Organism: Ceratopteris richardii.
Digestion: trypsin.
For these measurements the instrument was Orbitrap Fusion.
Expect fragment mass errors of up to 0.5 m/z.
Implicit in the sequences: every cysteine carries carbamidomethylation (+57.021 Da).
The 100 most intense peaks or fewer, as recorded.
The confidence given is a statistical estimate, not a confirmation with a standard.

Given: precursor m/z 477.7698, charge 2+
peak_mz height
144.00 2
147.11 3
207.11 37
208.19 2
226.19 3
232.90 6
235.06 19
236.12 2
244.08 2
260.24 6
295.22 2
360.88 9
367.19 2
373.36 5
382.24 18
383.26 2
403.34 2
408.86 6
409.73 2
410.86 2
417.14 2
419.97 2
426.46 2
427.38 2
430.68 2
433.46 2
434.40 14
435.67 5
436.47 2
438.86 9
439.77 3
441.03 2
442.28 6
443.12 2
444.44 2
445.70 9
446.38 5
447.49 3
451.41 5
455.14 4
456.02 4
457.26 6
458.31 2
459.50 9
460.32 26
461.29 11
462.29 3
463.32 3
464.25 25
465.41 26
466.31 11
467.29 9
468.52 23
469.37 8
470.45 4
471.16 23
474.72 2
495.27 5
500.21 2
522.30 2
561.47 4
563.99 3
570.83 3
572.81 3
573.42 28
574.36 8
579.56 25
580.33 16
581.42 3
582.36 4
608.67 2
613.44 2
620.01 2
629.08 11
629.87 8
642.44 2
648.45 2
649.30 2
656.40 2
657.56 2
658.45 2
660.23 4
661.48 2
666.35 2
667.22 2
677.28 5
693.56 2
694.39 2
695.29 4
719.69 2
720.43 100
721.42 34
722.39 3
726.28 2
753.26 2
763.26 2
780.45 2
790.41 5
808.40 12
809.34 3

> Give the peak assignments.
y1+ +K 147.11
y2+ +L 260.24
y3+ +L 373.36
y4+ +S 460.32
y5+ +L 573.42
y6+ +M(+15.99) 720.43
y6++ 360.88
y7++ +F 434.40
b2+ +SF 235.06
b3+ +M(+15.99) 382.24
b4+ +L 495.27
b5+ +S 582.36
b6+ +L 695.29
b7+ +L 808.40
y4-H2O+ 442.28
b6-H2O+ 677.28
b7-H2O+ 790.41
a2+ 207.11
b3+ isotope 383.26
y4-H2O+ isotope 443.12
y4+ isotope 461.29
y5+ isotope 574.36
y6+ isotope 721.42
b7+ isotope 809.34

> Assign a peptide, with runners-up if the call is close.
SFM(+15.99)LSLLK 0.99

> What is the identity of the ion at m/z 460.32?
Peak m/z 460.32 -> y4+: the last 4 residues (SLLK), charge 1+.

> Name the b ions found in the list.
b2, b3, b4, b5, b6 and b7.

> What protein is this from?
Uncharacterized protein (KP509_21G072300, A0A8T2SBT5), residues 190 to 197.